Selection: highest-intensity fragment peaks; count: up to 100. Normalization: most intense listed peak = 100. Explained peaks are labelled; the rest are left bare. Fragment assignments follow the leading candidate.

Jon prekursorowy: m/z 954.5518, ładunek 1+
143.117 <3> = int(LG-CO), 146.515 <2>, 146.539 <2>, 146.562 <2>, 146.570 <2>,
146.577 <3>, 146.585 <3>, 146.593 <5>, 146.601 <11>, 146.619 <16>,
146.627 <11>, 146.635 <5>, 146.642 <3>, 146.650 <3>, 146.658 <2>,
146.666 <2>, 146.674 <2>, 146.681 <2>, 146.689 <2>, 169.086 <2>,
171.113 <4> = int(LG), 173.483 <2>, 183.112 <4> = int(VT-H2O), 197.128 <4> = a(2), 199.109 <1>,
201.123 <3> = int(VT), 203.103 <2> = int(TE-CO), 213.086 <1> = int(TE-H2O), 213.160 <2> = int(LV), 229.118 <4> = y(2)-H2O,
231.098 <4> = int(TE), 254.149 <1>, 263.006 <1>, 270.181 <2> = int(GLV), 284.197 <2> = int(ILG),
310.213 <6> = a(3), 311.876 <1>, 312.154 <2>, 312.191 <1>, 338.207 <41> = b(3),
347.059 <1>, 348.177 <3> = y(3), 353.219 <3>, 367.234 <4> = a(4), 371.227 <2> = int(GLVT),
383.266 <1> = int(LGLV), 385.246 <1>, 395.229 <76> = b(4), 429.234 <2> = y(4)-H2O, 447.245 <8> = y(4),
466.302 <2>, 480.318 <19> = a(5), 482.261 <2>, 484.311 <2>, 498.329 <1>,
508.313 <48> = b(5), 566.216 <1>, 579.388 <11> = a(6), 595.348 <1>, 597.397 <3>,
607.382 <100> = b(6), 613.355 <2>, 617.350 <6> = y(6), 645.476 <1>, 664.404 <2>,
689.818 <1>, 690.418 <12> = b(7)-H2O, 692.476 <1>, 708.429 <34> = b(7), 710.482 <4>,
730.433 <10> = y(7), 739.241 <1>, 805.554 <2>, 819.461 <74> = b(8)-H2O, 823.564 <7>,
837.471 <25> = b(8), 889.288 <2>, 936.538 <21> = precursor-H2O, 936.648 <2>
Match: [-17.0265]-QILGLVTEV
Confidence: 99%
Other possibilities: nothing close
Backbone bonds with an ion: 7 of 8 | Protein's organism: Homo sapiens | Stretches of unproven order: Q1-I2

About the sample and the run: The material is from Homo sapiens. Conditions of this sample: run type: fraction series; strain: SK-N-MC expressing HLA-A*02:01; material: cells; health: Ewing sarcoma; treatment: untreated; extract: HLA class I peptides (bb7.2 immunoprecipitation); fraction: 9. The peptides under study were measured in the absence of a protease digestion step. The instrument used was Orbitrap Fusion.